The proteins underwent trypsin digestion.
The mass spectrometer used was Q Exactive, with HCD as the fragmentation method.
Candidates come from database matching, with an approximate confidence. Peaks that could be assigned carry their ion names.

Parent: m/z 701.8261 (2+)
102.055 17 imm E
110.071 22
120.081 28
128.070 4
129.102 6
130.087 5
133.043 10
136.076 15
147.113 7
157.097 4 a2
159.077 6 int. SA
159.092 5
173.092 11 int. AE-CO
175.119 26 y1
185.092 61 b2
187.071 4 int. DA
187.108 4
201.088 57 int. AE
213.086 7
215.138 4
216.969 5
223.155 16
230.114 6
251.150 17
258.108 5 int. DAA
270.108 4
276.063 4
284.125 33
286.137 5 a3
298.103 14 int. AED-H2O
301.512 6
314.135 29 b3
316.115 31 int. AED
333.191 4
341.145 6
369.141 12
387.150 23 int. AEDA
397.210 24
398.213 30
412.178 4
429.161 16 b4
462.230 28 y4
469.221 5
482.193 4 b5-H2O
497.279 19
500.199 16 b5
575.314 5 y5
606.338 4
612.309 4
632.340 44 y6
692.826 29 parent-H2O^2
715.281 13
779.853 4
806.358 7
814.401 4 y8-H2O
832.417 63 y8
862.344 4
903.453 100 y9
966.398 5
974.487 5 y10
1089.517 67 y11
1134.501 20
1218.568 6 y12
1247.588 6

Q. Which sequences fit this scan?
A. [Acetyl]-AAEDAAEAGLSAER (firm)

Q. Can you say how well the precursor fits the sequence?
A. The theoretical value, m/z 701.8259, yields a relative error of +0.3 ppm.

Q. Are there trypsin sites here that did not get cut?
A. The peptide contains none.

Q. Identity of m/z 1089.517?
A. Assignment for m/z 1089.517: y11, i.e. the last 11 residues (DAAEAGLSAER), charge 1+.

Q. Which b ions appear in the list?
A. b2, b3, b4 and b5.